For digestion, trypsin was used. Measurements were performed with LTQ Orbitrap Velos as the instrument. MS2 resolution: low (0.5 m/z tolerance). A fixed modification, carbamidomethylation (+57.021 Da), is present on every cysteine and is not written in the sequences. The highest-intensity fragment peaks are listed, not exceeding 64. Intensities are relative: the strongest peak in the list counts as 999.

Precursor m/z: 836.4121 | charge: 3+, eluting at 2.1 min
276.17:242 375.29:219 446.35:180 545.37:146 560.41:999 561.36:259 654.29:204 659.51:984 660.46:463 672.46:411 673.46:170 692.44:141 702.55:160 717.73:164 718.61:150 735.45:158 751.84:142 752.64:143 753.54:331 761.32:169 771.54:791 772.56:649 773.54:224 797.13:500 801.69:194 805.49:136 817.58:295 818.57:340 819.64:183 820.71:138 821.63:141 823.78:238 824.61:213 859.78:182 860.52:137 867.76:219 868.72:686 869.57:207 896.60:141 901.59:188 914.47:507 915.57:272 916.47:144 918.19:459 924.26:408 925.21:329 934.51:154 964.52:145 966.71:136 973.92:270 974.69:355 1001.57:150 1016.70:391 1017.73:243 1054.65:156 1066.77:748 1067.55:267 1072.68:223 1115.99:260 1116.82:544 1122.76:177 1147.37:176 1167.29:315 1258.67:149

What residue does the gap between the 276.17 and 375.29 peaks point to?
Measured gap 99.12 versus residue mass 99.07: a match to valine (V).

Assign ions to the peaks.
276.17 y(2) +TR | 375.29 y(3) +V | 446.35 y(4) +A | 561.36 y(5) +D | 660.46 y(6) +V | 773.54 y(7) +I | 1147.37 y(22) 2+ | 672.46 b(7) | 771.54 b(8) +V | 914.47 b(9) +E[+14.0157] | 1072.68 b(11) +SA | 1258.67 b(13) +GE | 973.92 b(19) 2+ | 1116.82 b(22) 2+ +DAV | 1167.29 b(23) 2+ +T | 896.60 b(9)-H2O | 1054.65 b(11)-H2O | 1001.57 y(9) or b(10) | 673.46 b(7) 13C | 915.57 b(9) 13C

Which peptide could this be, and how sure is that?
#1 VDTGSVLVE[+14.0157]SAGETM[+15.9949]NNIVDAVTR 90%

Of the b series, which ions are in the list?
b7, b8, b9, b11, b13, b19, b22 and b23.

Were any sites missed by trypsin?
No site was missed.